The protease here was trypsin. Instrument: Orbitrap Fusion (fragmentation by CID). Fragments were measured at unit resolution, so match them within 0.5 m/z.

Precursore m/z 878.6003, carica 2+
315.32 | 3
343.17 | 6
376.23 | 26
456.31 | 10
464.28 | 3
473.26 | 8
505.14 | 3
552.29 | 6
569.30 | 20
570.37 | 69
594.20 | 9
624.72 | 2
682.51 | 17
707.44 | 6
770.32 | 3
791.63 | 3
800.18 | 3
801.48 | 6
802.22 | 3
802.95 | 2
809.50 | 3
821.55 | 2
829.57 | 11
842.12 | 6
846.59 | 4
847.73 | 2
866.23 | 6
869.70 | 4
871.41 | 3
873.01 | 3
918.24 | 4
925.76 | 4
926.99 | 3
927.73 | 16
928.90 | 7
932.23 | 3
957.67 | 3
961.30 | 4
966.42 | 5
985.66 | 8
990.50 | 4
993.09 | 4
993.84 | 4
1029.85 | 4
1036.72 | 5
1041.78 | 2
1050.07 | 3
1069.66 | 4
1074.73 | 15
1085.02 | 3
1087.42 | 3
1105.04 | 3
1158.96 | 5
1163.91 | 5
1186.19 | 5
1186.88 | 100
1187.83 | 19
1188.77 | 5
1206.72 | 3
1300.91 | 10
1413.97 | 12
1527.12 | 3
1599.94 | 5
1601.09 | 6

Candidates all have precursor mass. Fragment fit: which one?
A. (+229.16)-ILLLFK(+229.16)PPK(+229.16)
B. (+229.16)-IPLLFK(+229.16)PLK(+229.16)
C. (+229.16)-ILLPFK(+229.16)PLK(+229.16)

The answer is (+229.16)-ILLLFK(+229.16)PPK(+229.16), option A. The b and y ion matches total 16 for A, 4 for B and 9 for C.

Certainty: 90%
Matched peaks: 376.23 is y1, 473.26 is y2, 570.37 is y3, 927.73 is y4, 464.28 is y4 2+, 1074.73 is y5, 1187.83 is y6, 1300.91 is y7, 1413.97 is y8, 707.44 is y8 2+, 343.17 is b1, 456.31 is b2, 569.30 is b3, 682.51 is b4, 829.57 is b5, 1186.88 is b6, 315.32 is a1, 594.20 is b6 2+ or y6 2+, 869.70 is parent-H2O 2+, 928.90 is y4 13C, 1188.77 is y6 13C